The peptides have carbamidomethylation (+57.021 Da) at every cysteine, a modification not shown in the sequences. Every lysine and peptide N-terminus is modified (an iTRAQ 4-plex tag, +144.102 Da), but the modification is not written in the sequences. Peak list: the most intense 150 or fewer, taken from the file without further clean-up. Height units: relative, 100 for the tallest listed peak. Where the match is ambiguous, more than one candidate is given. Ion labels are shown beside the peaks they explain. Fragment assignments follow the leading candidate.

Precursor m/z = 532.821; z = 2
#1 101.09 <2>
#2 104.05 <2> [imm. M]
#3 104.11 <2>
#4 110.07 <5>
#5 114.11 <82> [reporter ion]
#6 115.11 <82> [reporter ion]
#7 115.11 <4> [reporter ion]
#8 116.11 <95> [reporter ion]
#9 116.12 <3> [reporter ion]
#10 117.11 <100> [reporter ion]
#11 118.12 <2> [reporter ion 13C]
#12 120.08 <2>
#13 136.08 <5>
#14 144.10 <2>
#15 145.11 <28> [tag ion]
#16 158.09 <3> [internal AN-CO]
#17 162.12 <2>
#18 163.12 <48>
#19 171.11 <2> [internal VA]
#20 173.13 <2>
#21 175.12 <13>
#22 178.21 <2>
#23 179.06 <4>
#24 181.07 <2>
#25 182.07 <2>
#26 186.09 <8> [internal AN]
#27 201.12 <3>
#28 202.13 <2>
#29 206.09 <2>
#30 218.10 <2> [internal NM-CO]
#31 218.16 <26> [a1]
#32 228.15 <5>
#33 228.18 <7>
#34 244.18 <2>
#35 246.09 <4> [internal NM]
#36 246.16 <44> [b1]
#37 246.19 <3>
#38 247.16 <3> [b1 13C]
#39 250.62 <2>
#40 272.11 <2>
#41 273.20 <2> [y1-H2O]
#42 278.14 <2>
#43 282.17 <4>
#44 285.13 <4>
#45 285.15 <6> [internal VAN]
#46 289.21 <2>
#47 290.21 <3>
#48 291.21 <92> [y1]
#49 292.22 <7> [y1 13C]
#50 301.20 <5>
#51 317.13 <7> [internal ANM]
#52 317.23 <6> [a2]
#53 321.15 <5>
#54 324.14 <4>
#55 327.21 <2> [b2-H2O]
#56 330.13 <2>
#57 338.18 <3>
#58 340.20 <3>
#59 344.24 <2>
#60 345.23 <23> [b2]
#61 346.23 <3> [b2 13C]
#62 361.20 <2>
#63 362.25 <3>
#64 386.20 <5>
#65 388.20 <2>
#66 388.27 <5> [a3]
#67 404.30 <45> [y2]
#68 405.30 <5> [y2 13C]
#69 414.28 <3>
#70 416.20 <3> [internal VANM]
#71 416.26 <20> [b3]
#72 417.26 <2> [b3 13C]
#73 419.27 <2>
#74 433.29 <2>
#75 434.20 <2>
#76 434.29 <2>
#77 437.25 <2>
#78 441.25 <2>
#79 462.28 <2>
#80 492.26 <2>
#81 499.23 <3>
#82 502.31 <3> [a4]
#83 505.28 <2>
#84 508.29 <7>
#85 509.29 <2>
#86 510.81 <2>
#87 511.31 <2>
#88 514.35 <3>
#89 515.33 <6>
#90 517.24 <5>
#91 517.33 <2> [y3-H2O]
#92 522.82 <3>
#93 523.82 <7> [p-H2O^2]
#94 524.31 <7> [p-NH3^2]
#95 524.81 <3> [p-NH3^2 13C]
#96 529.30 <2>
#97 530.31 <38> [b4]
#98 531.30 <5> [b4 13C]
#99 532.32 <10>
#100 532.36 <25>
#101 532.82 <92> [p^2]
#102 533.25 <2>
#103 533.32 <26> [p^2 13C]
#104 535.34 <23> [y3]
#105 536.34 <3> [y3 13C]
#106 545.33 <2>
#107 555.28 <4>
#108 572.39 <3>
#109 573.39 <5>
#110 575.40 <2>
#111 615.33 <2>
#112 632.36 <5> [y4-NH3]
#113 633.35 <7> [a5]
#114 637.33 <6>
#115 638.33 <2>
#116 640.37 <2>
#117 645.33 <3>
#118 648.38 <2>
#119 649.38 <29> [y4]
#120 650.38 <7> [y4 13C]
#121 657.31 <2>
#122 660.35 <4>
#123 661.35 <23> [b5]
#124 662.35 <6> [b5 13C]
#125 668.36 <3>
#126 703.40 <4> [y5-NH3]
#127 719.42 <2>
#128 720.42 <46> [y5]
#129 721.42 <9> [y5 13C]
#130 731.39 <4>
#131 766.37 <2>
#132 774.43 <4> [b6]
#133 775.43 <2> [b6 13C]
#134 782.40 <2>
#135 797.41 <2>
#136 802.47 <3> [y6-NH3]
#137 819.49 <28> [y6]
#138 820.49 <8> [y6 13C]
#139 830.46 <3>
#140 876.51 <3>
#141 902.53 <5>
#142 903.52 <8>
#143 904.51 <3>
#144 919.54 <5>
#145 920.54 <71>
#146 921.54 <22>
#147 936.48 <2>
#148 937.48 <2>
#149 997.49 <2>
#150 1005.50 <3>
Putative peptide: TVANMIK
Confidence: 0.99
Competing matches: -
Mods: only the fixed ones; Chemical formula: C41[13C]6H85N11[15N]2O12S; Monoisotopic mass: 1063.6303 Da; Explained intensity: 71%; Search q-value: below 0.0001; Protein: S-phase kinase-associated protein 1 (Skp1, Q9WTX5); Residues: 122-128; Species: Mus musculus; Precursor neutral mass: 1063.627 Da

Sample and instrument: The sample originates from Mus musculus. Experimental condition: material: sperm; itraq mix: Cmtm4 knockout and wild type. Proteins were subjected to digestion with trypsin. Tandem mass spectra were obtained on Q Exactive.